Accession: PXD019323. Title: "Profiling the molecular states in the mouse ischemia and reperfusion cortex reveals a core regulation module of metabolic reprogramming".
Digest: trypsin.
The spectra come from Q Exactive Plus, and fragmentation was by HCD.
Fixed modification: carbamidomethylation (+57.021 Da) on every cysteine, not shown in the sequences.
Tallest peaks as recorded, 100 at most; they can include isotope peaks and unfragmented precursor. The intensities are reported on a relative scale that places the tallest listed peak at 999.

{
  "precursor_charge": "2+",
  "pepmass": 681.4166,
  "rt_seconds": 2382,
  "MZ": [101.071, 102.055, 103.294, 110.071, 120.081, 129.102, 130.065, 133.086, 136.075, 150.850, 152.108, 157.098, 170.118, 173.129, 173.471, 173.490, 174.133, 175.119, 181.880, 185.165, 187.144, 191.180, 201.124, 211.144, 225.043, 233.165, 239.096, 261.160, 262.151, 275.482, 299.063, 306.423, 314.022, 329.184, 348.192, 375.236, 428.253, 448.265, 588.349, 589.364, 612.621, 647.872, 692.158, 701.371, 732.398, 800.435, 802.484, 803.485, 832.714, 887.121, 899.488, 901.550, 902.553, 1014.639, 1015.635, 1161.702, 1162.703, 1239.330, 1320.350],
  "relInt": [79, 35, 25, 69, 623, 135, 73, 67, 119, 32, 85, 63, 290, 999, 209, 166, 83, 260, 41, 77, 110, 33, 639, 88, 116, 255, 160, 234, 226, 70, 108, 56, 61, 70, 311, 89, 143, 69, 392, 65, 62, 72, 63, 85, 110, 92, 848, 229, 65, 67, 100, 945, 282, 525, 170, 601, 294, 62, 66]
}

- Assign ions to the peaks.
  imm F: 120.081
a2: 173.129
a2 iso1: 174.133
y1: 175.119
b2: 201.124
internal FL-28: 233.165
internal FL: 261.160
y2: 262.151
internal K(hib)N: 329.184
b3: 348.192
y3: 375.236
internal VK(hib)N: 428.253
y5: 588.349
y6: 802.484
y6 iso1: 803.485
y7: 901.550
y7 iso1: 902.553
y8: 1014.639
y8 iso1: 1015.635
y9: 1161.702
y9 iso1: 1162.703

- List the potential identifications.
  TVFLVK(hib)NVLSR 90%

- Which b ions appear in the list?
  b2 and b3.